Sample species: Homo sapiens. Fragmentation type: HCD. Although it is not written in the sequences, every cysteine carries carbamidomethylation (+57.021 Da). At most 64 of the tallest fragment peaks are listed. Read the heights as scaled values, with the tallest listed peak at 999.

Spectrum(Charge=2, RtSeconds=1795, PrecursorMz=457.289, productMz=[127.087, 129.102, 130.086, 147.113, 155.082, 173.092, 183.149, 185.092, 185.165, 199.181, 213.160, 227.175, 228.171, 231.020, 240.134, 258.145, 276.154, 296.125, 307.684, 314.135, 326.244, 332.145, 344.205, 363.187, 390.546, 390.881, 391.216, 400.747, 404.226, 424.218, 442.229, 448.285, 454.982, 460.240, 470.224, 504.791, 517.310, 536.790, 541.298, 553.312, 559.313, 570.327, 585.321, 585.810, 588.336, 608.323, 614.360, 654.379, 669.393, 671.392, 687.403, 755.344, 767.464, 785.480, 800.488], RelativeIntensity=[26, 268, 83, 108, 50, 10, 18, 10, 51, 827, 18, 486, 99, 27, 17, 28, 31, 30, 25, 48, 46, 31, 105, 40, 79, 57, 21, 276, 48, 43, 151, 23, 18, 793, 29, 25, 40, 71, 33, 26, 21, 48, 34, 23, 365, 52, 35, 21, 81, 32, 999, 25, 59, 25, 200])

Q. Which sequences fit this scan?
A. LLVKPSEK
P(correct): 99%

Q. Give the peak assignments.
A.
129.102,y(1)-H2O
130.086,y(1)-NH3
147.113,y(1)
185.092,internal-PS
185.165,internal-LV-CO
199.181,a(2)
213.160,internal-LV
227.175,b(2)
228.171,internal-VK
258.145,y(2)-H2O
276.154,y(2)
296.125,internal-PSE-H2O
314.135,internal-PSE
326.244,b(3)
344.205,y(6) 2+
363.187,y(3)
400.747,y(7) 2+
442.229,y(4)-H2O
448.285,precursor-H2O 2+
460.240,y(4)
570.327,y(5)-H2O
588.336,y(5)
669.393,y(6)-H2O
687.403,y(6)
767.464,b(7)
800.488,y(7)